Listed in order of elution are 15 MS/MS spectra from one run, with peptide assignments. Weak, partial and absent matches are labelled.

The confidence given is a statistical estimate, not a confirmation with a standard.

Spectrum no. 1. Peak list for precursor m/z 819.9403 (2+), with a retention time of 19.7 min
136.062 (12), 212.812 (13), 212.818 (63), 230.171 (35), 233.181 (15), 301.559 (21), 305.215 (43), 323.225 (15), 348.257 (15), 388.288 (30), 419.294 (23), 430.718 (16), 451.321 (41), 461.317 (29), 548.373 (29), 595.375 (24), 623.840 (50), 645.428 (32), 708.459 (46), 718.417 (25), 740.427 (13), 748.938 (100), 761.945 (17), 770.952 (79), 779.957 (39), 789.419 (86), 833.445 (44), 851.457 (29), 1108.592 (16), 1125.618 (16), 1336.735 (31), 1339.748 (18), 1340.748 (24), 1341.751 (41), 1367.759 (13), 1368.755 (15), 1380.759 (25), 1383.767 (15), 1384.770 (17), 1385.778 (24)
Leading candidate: (tmtpro)-RSTS(ph)DIGSK(tmtpro) (moderate, 75%) / (tmtpro)-RS(ph)TSDIGSK(tmtpro) (very weak, 15%) / (tmtpro)-RST(ph)SDIGSK(tmtpro) (very weak, 10%)
Positional isomers that this scan does not fully resolve.
Neutral mass: 1637.866 Da
Labelled peaks, taking the likeliest candidate:
136.062 12 none
212.812 13 none
212.818 63 none
230.171 35 none
233.181 15 none
301.559 21 none
305.215 43 cleaved tag
323.225 15 none
348.257 15 none
388.288 30 none
419.294 23 none
430.718 16 none
451.321 41 y1
461.317 29 b1
548.373 29 none
595.375 24 y3
623.840 50 none
645.428 32 none
708.459 46 y4
718.417 25 b4-H3PO4
740.427 13 none
748.938 100 none
761.945 17 none
770.952 79 parent-H3PO4^2
779.957 39 none
789.419 86 none
833.445 44 b5-H3PO4
851.457 29 none
1108.592 16 none
1125.618 16 none
1336.735 31 none
1339.748 18 none
1340.748 24 none
1341.751 41 none
1367.759 13 none
1368.755 15 none
1380.759 25 none
1383.767 15 none
1384.770 17 none
1385.778 24 none

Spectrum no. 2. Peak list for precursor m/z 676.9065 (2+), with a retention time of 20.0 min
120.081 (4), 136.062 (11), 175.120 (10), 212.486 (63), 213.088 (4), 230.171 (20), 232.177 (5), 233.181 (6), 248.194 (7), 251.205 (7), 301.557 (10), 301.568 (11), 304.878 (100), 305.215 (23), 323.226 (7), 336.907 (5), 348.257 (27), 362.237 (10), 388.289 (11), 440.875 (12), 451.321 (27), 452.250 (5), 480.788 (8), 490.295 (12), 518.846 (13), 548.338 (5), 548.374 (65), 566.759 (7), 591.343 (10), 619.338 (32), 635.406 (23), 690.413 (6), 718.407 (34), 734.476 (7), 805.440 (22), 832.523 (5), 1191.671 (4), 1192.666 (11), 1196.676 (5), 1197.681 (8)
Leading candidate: (tmtpro)-GQEVSPK(tmtpro) (very strong, 99%)
Precursor error: +2.1 ppm
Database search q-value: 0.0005
Neutral mass: 1351.798 Da
Labelled peaks:
120.081 4 none
136.062 11 none
175.120 10 none
212.486 63 none
213.088 4 none
230.171 20 none
232.177 5 none
233.181 6 none
248.194 7 none
251.205 7 none
301.557 10 none
301.568 11 none
304.878 100 none
305.215 23 cleaved tag
323.226 7 none
336.907 5 none
348.257 27 none
362.237 10 b1
388.289 11 none
440.875 12 none
451.321 27 y1
452.250 5 none
480.788 8 none
490.295 12 b2
518.846 13 none
548.338 5 none
548.374 65 y2
566.759 7 none
591.343 10 a3
619.338 32 b3
635.406 23 y3
690.413 6 a4
718.407 34 b4
734.476 7 y4
805.440 22 b5
832.523 5 none
1191.671 4 none
1192.666 11 none
1196.676 5 none
1197.681 8 none

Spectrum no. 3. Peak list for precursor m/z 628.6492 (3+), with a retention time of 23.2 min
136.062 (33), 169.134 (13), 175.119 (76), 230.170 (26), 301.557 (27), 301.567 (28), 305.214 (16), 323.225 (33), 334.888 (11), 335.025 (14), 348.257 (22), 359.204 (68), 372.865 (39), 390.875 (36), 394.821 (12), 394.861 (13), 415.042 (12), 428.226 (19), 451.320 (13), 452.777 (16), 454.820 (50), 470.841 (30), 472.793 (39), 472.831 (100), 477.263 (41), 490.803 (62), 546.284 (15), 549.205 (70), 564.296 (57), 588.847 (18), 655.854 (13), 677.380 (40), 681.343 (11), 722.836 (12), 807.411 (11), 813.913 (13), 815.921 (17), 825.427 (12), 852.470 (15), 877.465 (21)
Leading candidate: (tmtpro)-GDSLAGSPVNRS(ph)PSR (moderate, 80%) / (tmtpro)-GDSLAGS(ph)PVNRSPSR (very weak, 5%)
Positional isomers that this scan does not fully resolve.
Neutral mass: 1882.926 Da
Labelled peaks, taking the likeliest candidate:
136.062 33 none
169.134 13 none
175.119 76 y1
230.170 26 none
301.557 27 none
301.567 28 none
305.214 16 cleaved tag
323.225 33 none
334.888 11 none
335.025 14 none
348.257 22 none
359.204 68 y3
372.865 39 none
390.875 36 none
394.821 12 none
394.861 13 none
415.042 12 none
428.226 19 y4-H3PO4
451.320 13 none
452.777 16 none
454.820 50 none
470.841 30 none
472.793 39 none
472.831 100 none
477.263 41 b2
490.803 62 none
546.284 15 b3-H2O
549.205 70 none
564.296 57 b3
588.847 18 none
655.854 13 none
677.380 40 b4
681.343 11 none
722.836 12 none
807.411 11 none
813.913 13 none
815.921 17 none
825.427 12 none
852.470 15 none
877.465 21 none

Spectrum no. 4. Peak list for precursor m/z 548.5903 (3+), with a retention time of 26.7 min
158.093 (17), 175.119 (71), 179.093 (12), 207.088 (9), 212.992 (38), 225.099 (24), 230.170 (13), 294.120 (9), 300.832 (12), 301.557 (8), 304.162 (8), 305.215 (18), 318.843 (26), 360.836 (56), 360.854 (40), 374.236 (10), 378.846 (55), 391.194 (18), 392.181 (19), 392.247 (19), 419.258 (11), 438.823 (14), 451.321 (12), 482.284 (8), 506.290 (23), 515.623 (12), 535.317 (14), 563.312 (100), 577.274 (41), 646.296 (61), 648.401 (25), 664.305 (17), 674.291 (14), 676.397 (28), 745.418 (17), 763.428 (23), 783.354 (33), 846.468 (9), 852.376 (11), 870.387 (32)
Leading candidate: (tmtpro)-SNGLSHS(ph)WSER (very strong, 99%)
Precursor error: +4.0 ppm
Neutral mass: 1642.749 Da
Labelled peaks:
158.093 17 y1-NH3
175.119 71 y1
179.093 12 none
207.088 9 SH-H2O internal
212.992 38 none
225.099 24 SH internal
230.170 13 none
294.120 9 none
300.832 12 none
301.557 8 none
304.162 8 y2
305.215 18 cleaved tag
318.843 26 none
360.836 56 none
360.854 40 none
374.236 10 none
378.846 55 none
391.194 18 y3
392.181 19 y6-H3PO4^2
392.247 19 b1
419.258 11 none
438.823 14 none
451.321 12 none
482.284 8 none
506.290 23 b2
515.623 12 none
535.317 14 a3
563.312 100 b3
577.274 41 y4
646.296 61 y5-H3PO4
648.401 25 a4
664.305 17 none
674.291 14 none
676.397 28 b4
745.418 17 b5-H2O
763.428 23 b5
783.354 33 y6-H3PO4
846.468 9 none
852.376 11 none
870.387 32 y7-H3PO4

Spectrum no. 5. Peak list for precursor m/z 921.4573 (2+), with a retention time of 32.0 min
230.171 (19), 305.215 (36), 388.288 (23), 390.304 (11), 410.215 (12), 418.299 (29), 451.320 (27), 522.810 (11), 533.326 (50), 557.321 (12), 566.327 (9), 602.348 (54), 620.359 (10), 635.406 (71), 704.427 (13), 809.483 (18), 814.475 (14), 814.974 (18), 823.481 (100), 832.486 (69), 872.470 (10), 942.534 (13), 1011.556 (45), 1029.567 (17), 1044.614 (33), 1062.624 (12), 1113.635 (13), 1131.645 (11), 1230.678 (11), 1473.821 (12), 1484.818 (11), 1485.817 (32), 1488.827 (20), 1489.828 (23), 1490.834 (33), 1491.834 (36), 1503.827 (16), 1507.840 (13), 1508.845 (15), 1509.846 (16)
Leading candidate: (tmtpro)-LDS(ph)PSRS(ph)PSK(tmtpro) (strong, 90%) / (tmtpro)-LDS(ph)PSRSPS(ph)K(tmtpro) (very weak, 10%)
Positional isomers that this scan does not fully resolve.
Precursor error: +1.0 ppm
Neutral mass: 1840.900 Da
Labelled peaks, taking the likeliest candidate:
230.171 19 none
305.215 36 cleaved tag
388.288 23 none
390.304 11 a1
410.215 12 none
418.299 29 b1
451.320 27 y1
522.810 11 y7-H3PO4^2
533.326 50 b2
557.321 12 none
566.327 9 none
602.348 54 b3-H3PO4
620.359 10 none
635.406 71 y3
704.427 13 y4-H3PO4
809.483 18 none
814.475 14 none
814.974 18 none
823.481 100 none
832.486 69 none
872.470 10 parent-H3PO4^2
942.534 13 b6-H3PO4
1011.556 45 none
1029.567 17 none
1044.614 33 y7-H3PO4
1062.624 12 none
1113.635 13 none
1131.645 11 none
1230.678 11 none
1473.821 12 none
1484.818 11 none
1485.817 32 none
1488.827 20 none
1489.828 23 none
1490.834 33 none
1491.834 36 none
1503.827 16 none
1507.840 13 none
1508.845 15 none
1509.846 16 none

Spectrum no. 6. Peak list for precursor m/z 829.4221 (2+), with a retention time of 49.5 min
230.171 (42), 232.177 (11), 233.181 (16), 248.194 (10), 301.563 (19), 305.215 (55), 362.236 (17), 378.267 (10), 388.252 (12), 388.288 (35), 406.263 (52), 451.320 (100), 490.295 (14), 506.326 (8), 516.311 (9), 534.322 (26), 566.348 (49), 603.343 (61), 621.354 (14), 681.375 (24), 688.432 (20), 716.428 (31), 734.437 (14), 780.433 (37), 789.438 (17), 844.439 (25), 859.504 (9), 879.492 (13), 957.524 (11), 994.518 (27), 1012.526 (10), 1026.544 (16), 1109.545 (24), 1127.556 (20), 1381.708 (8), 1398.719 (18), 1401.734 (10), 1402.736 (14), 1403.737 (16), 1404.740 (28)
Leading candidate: (tmtpro)-TQS(ph)IYDDK(tmtpro) (very strong, 99%)
Precursor error: +2.4 ppm
Neutral mass: 1656.830 Da
Labelled peaks:
230.171 42 none
232.177 11 none
233.181 16 none
248.194 10 none
301.563 19 none
305.215 55 cleaved tag
362.236 17 none
378.267 10 a1
388.252 12 none
388.288 35 none
406.263 52 b1
451.320 100 y1
490.295 14 none
506.326 8 a2
516.311 9 b2-H2O
534.322 26 b2
566.348 49 y2
603.343 61 b3-H3PO4
621.354 14 none
681.375 24 y3
688.432 20 none
716.428 31 b4-H3PO4
734.437 14 none
780.433 37 parent-H3PO4^2
789.438 17 none
844.439 25 y4
859.504 9 none
879.492 13 b5-H3PO4
957.524 11 y5
994.518 27 b6-H3PO4
1012.526 10 none
1026.544 16 y6-H3PO4
1109.545 24 b7-H3PO4
1127.556 20 none
1381.708 8 none
1398.719 18 none
1401.734 10 none
1402.736 14 none
1403.737 16 none
1404.740 28 none

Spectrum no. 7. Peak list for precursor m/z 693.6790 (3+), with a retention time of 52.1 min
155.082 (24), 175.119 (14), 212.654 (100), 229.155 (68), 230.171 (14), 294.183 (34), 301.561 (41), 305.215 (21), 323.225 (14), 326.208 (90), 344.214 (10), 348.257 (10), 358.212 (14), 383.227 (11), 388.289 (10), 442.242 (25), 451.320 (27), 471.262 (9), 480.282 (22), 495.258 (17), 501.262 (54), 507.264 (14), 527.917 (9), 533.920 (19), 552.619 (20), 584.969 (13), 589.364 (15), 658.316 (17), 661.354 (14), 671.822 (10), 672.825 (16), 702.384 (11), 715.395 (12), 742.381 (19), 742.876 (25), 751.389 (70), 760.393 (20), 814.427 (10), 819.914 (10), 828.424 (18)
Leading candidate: (tmtpro)-RGS(ph)QESELRGDPGPPL (strong, 85%)
Precursor error: +1.6 ppm
Neutral mass: 2078.015 Da
Labelled peaks:
155.082 24 none
175.119 14 none
212.654 100 none
229.155 68 y2
230.171 14 none
294.183 34 b3-H3PO4^2
301.561 41 none
305.215 21 cleaved tag
323.225 14 none
326.208 90 y3
344.214 10 none
348.257 10 none
358.212 14 b4-H3PO4^2
383.227 11 y4
388.289 10 none
442.242 25 LRGD internal
451.320 27 none
471.262 9 none
480.282 22 y5
495.258 17 none
501.262 54 none
507.264 14 none
527.917 9 none
533.920 19 none
552.619 20 none
584.969 13 none
589.364 15 none
658.316 17 none
661.354 14 none
671.822 10 none
672.825 16 none
702.384 11 none
715.395 12 none
742.381 19 none
742.876 25 none
751.389 70 b11-H3PO4^2
760.393 20 none
814.427 10 none
819.914 10 none
828.424 18 b13-H3PO4^2

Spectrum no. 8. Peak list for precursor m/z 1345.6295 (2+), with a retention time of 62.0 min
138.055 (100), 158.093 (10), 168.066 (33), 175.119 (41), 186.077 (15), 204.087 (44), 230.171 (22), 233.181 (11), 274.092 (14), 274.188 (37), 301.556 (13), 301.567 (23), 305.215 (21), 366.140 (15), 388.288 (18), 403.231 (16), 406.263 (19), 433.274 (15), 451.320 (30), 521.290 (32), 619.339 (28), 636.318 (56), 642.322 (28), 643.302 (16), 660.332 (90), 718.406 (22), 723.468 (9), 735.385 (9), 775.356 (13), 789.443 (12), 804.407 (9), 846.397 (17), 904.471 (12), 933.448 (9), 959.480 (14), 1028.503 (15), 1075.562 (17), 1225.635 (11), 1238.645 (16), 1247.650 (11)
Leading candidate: (tmtpro)-TDDVS(ph)EK(tmtpro)TS(ph)LADQEEVR (moderate, 75%) / (tmtpro)-TDDVS(ph)EK(tmtpro)T(ph)SLADQEEVR (very weak, 10%) / (tmtpro)-TDDVSEK(tmtpro)T(ph)S(ph)LADQEEVR (very weak, 10%)
Positional isomers that this scan does not fully resolve.
Neutral mass: 2689.244 Da
Labelled peaks, taking the likeliest candidate:
138.055 100 none
158.093 10 y1-NH3
168.066 33 none
175.119 41 y1
186.077 15 none
204.087 44 none
230.171 22 none
233.181 11 none
274.092 14 none
274.188 37 y2
301.556 13 none
301.567 23 none
305.215 21 cleaved tag
366.140 15 none
388.288 18 none
403.231 16 y3
406.263 19 b1
433.274 15 none
451.320 30 none
521.290 32 b2
619.339 28 none
636.318 56 b3
642.322 28 y5-H2O
643.302 16 y5-NH3
660.332 90 y5
718.406 22 none
723.468 9 none
735.385 9 b4
775.356 13 y6
789.443 12 none
804.407 9 b5-H3PO4
846.397 17 y7
904.471 12 none
933.448 9 b6-H3PO4
959.480 14 y8
1028.503 15 y9-H3PO4
1075.562 17 none
1225.635 11 none
1238.645 16 none
1247.650 11 none

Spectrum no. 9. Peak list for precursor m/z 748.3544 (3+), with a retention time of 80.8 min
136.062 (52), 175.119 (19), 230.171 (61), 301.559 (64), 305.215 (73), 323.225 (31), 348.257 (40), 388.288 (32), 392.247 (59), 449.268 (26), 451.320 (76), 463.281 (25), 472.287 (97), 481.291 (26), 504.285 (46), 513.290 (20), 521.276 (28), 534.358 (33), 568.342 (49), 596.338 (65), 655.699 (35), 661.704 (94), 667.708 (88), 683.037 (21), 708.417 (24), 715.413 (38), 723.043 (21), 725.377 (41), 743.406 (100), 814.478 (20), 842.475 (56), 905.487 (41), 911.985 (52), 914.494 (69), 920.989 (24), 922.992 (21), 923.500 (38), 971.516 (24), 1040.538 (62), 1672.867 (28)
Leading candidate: (tmtpro)-SGFFVES(ph)PRS(ph)SM(ox)K(tmtpro) (moderate, 65%) / (tmtpro)-SGFFVES(ph)PRSS(ph)M(ox)K(tmtpro) (very weak, 35%)
Positional isomers that this scan does not fully resolve.
Neutral mass: 2242.041 Da
Labelled peaks, taking the likeliest candidate:
136.062 52 none
175.119 19 none
230.171 61 none
301.559 64 none
305.215 73 cleaved tag
323.225 31 none
348.257 40 none
388.288 32 none
392.247 59 b1
449.268 26 b2
451.320 76 y1
463.281 25 none
472.287 97 none
481.291 26 none
504.285 46 y6-H3PO4^2
513.290 20 none
521.276 28 none
534.358 33 y2-CH4SO
568.342 49 a3
596.338 65 b3
655.699 35 none
661.704 94 none
667.708 88 none
683.037 21 none
708.417 24 none
715.413 38 a4
723.043 21 none
725.377 41 none
743.406 100 b4
814.478 20 a5
842.475 56 b5
905.487 41 none
911.985 52 none
914.494 69 none
920.989 24 none
922.992 21 none
923.500 38 none
971.516 24 b6
1040.538 62 b7-H3PO4
1672.867 28 none

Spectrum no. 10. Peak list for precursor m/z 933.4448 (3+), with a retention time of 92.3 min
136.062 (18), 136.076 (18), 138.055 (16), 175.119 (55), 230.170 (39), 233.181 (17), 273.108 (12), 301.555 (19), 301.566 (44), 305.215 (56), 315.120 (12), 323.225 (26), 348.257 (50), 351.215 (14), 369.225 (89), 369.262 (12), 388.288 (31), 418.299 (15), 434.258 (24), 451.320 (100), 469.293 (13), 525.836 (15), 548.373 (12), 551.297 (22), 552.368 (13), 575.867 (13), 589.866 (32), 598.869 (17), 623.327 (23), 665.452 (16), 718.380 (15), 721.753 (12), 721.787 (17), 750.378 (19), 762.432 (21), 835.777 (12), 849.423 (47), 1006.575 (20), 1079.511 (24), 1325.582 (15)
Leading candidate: (tmtpro)-K(tmtpro)MS(ph)LQVMDTEPEGQS(ph)PPR (very strong, 99%)
Precursor error: +1.7 ppm
Neutral mass: 2797.313 Da
Labelled peaks:
136.062 18 none
136.076 18 none
138.055 16 none
175.119 55 y1
230.170 39 none
233.181 17 none
273.108 12 none
301.555 19 none
301.566 44 none
305.215 56 cleaved tag
315.120 12 none
323.225 26 none
348.257 50 none
351.215 14 y3-H2O
369.225 89 y3
369.262 12 b1^2
388.288 31 none
418.299 15 none
434.258 24 none
451.320 100 none
469.293 13 b3-H3PO4^2
525.836 15 b4-H3PO4^2
548.373 12 none
551.297 22 none
552.368 13 none
575.867 13 none
589.866 32 b5-H3PO4^2
598.869 17 none
623.327 23 y6-H3PO4
665.452 16 none
718.380 15 none
721.753 12 none
721.787 17 none
750.378 19 none
762.432 21 b8-H3PO4^2
835.777 12 none
849.423 47 y8-H3PO4
1006.575 20 none
1079.511 24 y10-H3PO4
1325.582 15 y12-H3PO4

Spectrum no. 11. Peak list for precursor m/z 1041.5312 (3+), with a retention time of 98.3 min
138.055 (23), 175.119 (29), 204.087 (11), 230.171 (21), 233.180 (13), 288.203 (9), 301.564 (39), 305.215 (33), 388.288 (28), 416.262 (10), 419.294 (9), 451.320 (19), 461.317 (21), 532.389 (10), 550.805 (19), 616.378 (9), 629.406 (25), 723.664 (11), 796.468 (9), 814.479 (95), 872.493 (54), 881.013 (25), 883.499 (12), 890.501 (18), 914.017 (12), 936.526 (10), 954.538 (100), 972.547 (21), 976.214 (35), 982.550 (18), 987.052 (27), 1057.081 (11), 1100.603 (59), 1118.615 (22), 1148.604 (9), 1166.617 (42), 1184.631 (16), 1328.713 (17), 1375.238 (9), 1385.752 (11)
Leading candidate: (tmtpro)-RVS(ph)QDLDVEK(tmtpro)PDAS(ph)PTSLQLR (very strong, 99%)
Precursor error: +0.3 ppm
Neutral mass: 3121.572 Da
Labelled peaks:
138.055 23 none
175.119 29 y1
204.087 11 none
230.171 21 none
233.180 13 none
288.203 9 y2
301.564 39 none
305.215 33 cleaved tag
388.288 28 none
416.262 10 y3
419.294 9 none
451.320 19 none
461.317 21 b1
532.389 10 a2
550.805 19 b7-H3PO4^2
616.378 9 y5
629.406 25 b3-H3PO4
723.664 11 none
796.468 9 y7-H2O
814.479 95 y7
872.493 54 b5-H3PO4
881.013 25 b10-H3PO4^2
883.499 12 y8-H3PO4
890.501 18 none
914.017 12 y14-H3PO4^2
936.526 10 none
954.538 100 y9-H3PO4
972.547 21 none
976.214 35 none
982.550 18 none
987.052 27 b12-H3PO4^2
1057.081 11 none
1100.603 59 b7-H3PO4
1118.615 22 none
1148.604 9 none
1166.617 42 y11-H3PO4
1184.631 16 none
1328.713 17 b9-H3PO4
1375.238 9 none
1385.752 11 none

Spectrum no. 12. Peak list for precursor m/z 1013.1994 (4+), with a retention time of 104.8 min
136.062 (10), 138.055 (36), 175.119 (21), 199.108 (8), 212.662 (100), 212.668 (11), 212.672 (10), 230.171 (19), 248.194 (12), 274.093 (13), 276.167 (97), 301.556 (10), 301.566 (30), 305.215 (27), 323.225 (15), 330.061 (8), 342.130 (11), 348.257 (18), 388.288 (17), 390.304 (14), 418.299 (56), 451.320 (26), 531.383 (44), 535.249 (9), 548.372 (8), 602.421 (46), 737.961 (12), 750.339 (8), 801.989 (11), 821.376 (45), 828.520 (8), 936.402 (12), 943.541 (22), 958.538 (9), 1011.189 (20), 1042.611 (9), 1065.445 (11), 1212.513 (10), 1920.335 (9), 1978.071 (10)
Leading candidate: [+304.2071]-LLAPEDVK[+304.2071]QS[+79.9663]PDEFC[+58.0055]HS[+79.9663]DFEDASQGSDTR (strong, 90%)
Neutral mass: 4048.768 Da
Labelled peaks:
136.062 10 none
138.055 36 none
175.119 21 y1
199.108 8 none
212.662 100 none
212.668 11 none
212.672 10 none
230.171 19 none
248.194 12 none
274.093 13 none
276.167 97 y2
301.556 10 none
301.566 30 none
305.215 27 cleaved tag
323.225 15 none
330.061 8 none
342.130 11 PED internal
348.257 18 none
388.288 17 none
390.304 14 a1
418.299 56 b1
451.320 26 none
531.383 44 b2
535.249 9 y5
548.372 8 none
602.421 46 b3
737.961 12 b8^2
750.339 8 y7
801.989 11 b9^2
821.376 45 y8
828.520 8 b5
936.402 12 y9
943.541 22 b6
958.538 9 none
1011.189 20 none
1042.611 9 b7
1065.445 11 y10
1212.513 10 y11
1920.335 9 none
1978.071 10 none

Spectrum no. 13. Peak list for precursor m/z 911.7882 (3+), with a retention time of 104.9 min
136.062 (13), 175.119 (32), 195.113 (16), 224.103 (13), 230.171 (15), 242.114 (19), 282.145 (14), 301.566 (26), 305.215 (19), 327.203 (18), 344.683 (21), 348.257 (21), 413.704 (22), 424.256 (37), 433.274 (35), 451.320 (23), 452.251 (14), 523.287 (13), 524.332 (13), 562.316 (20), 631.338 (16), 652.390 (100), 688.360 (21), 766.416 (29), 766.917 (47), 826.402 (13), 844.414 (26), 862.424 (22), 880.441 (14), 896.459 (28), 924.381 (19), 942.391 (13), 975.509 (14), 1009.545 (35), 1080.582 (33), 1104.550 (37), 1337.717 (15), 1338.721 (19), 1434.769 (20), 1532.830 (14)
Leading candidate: (tmtpro)-QES(ph)GSSLEPPSGLALEDGAHVLR (strong, 90%) / (tmtpro)-QESGSS(ph)LEPPSGLALEDGAHVLR (very weak, 5%)
Positional isomers that this scan does not fully resolve.
Precursor error: +3.1 ppm
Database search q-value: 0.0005
Neutral mass: 2732.343 Da
Labelled peaks, taking the likeliest candidate:
136.062 13 none
175.119 32 y1
195.113 16 PP internal
224.103 13 PSG-H2O internal
230.171 15 none
242.114 19 PSG internal
282.145 14 PPS internal
301.566 26 none
305.215 19 cleaved tag
327.203 18 none
344.683 21 none
348.257 21 none
413.704 22 none
424.256 37 none
433.274 35 b1
451.320 23 none
452.251 14 PPSGL internal
523.287 13 PPSGLA internal
524.332 13 y4
562.316 20 b2
631.338 16 b3-H3PO4
652.390 100 y6
688.360 21 b4-H3PO4
766.416 29 y15^2
766.917 47 y15^2 iso1
826.402 13 none
844.414 26 none
862.424 22 b6-H3PO4
880.441 14 none
896.459 28 y8
924.381 19 none
942.391 13 b6-H2O
975.509 14 b7-H3PO4
1009.545 35 y9
1080.582 33 y10
1104.550 37 b8-H3PO4
1337.717 15 y13
1338.721 19 y13 iso1
1434.769 20 y14
1532.830 14 none

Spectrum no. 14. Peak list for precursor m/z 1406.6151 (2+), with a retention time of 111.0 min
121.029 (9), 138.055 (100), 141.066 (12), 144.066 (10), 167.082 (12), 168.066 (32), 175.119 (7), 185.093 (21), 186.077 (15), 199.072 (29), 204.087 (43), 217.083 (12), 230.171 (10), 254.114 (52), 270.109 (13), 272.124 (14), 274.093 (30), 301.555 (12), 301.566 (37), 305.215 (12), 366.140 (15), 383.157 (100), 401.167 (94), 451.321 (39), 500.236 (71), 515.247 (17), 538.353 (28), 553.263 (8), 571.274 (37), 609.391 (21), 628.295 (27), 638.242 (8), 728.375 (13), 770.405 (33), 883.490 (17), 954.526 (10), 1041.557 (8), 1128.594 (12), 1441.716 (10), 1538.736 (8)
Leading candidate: [+42.0106]-AASEVAGLGAGT[+79.9663]PS[+79.9663]PSESSALC[+58.0055]ASK[+304.2071] (moderate, 75%) / [+42.0106]-AASEVAGLGAGTPS[+79.9663]PS[+79.9663]ESSALC[+58.0055]ASK[+304.2071] (very weak, 5%) / [+42.0106]-AASEVAGLGAGT[+79.9663]PSPS[+79.9663]ESSALC[+58.0055]ASK[+304.2071] (very weak, 5%)
Positional isomers that this scan does not fully resolve.
Neutral mass: 2811.216 Da
Labelled peaks, taking the likeliest candidate:
121.029 9 none
138.055 100 none
141.066 12 none
144.066 10 none
167.082 12 b2-H2O
168.066 32 none
175.119 7 none
185.093 21 b2
186.077 15 none
199.072 29 SE-H2O internal
204.087 43 none
217.083 12 SE internal
230.171 10 none
254.114 52 b3-H2O
270.109 13 none
272.124 14 b3
274.093 30 none
301.555 12 none
301.566 37 none
305.215 12 cleaved tag
366.140 15 none
383.157 100 b4-H2O
401.167 94 b4
451.321 39 y1
500.236 71 b5
515.247 17 none
538.353 28 y2
553.263 8 b6-H2O
571.274 37 b6
609.391 21 y3
628.295 27 b7
638.242 8 none
728.375 13 none
770.405 33 y4
883.490 17 y5
954.526 10 y6
1041.557 8 y7
1128.594 12 y8
1441.716 10 y11
1538.736 8 none

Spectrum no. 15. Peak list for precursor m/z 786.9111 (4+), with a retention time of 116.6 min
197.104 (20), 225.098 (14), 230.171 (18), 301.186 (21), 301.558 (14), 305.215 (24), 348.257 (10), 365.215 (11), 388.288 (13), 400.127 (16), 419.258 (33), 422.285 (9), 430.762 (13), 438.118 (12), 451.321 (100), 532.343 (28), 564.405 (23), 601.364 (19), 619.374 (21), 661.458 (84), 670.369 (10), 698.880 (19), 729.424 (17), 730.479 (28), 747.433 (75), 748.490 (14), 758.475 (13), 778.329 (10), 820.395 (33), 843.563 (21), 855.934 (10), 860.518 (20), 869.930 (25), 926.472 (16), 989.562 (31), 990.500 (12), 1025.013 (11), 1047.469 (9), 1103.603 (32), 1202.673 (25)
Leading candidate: (tmtpro)-NLSQIENVHGY(ph)VLQSHIS(ph)PLK(tmtpro) (strong, 95%)
Precursor error: +2.7 ppm
Neutral mass: 3143.615 Da
Labelled peaks:
197.104 20 SH-CO internal
225.098 14 SH internal
230.171 18 none
301.186 21 none
301.558 14 none
305.215 24 cleaved tag
348.257 10 none
365.215 11 none
388.288 13 none
400.127 16 GY(ph)V internal
419.258 33 b1
422.285 9 y5-H3PO4^2
430.762 13 none
438.118 12 HGY(ph) internal
451.321 100 y1
532.343 28 b2
564.405 23 y2
601.364 19 b3-H2O
619.374 21 b3
661.458 84 y3
670.369 10 b9^2
698.880 19 b10^2
729.424 17 b4-H2O
730.479 28 y4-H3PO4
747.433 75 b4
748.490 14 none
758.475 13 none
778.329 10 none
820.395 33 b11^2
843.563 21 y5-H3PO4
855.934 10 none
860.518 20 b5
869.930 25 b12^2
926.472 16 b13^2
989.562 31 b6
990.500 12 b14^2
1025.013 11 b15-H2O^2
1047.469 9 none
1103.603 32 b7
1202.673 25 b8

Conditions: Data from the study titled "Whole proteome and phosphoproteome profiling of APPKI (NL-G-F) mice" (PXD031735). Species: Mus musculus. The sample: material: brain. Enzymatic digestion was performed using trypsin. The spectra come from Q Exactive HF, and fragmentation was by HCD.